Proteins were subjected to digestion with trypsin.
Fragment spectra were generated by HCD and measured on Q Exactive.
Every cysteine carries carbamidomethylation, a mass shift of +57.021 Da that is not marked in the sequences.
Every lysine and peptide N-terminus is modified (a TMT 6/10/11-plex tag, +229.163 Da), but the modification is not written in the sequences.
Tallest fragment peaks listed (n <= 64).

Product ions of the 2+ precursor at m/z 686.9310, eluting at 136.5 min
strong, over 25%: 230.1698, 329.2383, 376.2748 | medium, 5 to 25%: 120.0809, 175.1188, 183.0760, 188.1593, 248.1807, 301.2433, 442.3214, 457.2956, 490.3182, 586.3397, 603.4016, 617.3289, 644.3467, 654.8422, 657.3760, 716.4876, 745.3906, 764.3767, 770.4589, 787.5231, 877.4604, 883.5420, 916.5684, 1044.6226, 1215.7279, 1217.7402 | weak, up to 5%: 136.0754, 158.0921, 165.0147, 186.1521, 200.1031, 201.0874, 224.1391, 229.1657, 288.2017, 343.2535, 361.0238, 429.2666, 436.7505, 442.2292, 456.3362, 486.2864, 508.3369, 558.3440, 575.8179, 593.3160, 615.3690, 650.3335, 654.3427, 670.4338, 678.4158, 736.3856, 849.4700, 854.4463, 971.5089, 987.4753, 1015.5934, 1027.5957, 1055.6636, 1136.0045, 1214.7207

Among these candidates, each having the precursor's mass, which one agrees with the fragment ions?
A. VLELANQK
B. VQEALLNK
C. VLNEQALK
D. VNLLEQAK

B = VQEALLNK.

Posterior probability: 99%
Fragment ions:
m/z 230.1698: cleaved tag
m/z 376.2748: y1
m/z 329.2383: b1
m/z 657.3760: b4
m/z 770.4589: b5
m/z 586.3397: b3
m/z 1044.6226: y7
m/z 490.3182: y2
m/z 787.5231: y5
m/z 603.4016: y3
m/z 301.2433: a1
m/z 457.2956: b2
m/z 883.5420: b6
m/z 916.5684: y6
m/z 716.4876: y4
m/z 558.3440: a3
m/z 1027.5957: y7-NH3
m/z 678.4158: parent-NH3++
m/z 442.2292: internal-QEAL